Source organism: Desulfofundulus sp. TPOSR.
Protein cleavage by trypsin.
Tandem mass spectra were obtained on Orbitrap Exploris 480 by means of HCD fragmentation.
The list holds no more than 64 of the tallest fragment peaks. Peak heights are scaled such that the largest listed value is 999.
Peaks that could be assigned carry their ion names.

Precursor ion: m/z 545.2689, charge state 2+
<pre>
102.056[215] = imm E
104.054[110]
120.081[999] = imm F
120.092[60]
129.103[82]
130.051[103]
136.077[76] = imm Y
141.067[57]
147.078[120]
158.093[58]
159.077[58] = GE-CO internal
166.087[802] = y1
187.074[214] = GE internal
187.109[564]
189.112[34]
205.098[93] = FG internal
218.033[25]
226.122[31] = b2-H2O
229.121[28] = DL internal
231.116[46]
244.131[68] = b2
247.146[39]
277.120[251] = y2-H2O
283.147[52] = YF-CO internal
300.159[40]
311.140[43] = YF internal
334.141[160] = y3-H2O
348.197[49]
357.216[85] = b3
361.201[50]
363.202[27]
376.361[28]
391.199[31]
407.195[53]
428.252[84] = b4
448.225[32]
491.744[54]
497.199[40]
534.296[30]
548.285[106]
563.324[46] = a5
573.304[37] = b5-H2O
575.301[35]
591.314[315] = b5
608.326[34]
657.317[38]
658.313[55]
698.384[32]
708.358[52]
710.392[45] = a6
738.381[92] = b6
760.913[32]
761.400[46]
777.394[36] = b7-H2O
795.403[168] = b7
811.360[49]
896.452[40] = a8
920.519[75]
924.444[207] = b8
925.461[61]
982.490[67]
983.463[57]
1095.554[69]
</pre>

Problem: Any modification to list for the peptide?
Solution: No modifications to list.

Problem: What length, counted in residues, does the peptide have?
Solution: 9 residues long.

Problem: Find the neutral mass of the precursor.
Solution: Multiplying (m/z − 1.00728) by 2 gives a neutral mass of 1088.523 Da.

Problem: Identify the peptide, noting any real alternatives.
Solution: KDLAYFGEF
Reliability: confident